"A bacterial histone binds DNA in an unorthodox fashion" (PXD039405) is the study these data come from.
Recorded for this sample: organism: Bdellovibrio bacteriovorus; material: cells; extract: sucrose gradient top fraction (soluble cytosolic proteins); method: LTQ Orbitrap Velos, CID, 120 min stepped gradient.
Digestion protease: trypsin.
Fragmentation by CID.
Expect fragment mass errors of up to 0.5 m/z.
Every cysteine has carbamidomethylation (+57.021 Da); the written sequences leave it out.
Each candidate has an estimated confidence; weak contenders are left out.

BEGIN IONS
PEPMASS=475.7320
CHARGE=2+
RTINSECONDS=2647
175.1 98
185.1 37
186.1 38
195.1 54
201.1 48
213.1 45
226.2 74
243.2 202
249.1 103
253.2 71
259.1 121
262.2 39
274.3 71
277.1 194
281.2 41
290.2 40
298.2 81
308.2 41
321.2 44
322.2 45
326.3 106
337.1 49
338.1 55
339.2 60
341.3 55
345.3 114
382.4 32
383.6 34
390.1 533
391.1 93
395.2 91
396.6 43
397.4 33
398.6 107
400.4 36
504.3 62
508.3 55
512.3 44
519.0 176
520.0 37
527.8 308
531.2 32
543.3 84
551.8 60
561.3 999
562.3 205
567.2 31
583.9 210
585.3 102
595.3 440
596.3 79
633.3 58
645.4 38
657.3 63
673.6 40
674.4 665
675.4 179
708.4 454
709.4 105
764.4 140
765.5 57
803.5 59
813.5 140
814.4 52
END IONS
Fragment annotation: 175.1 y1+, 274.3 y2+, 345.3 y3+, 561.3 y5+, 281.2 y5++, 674.4 y6+, 803.5 y7+, 277.1 b2+, 390.1 b3+, 543.3 y5-H2O+, 657.3 y6-NH3+, 259.1 b2-H2O+, 249.1 a2+, 391.1 b3+ iso1, 562.3 y5+ iso1, 675.4 y6+ iso1
Top candidate: M[Oxidation]ELESAVR 99%
Elemental formula: C38H67N11O15S
Cleavages seen: 6 of 7
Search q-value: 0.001
Residues whose order the peaks leave open: E4-S5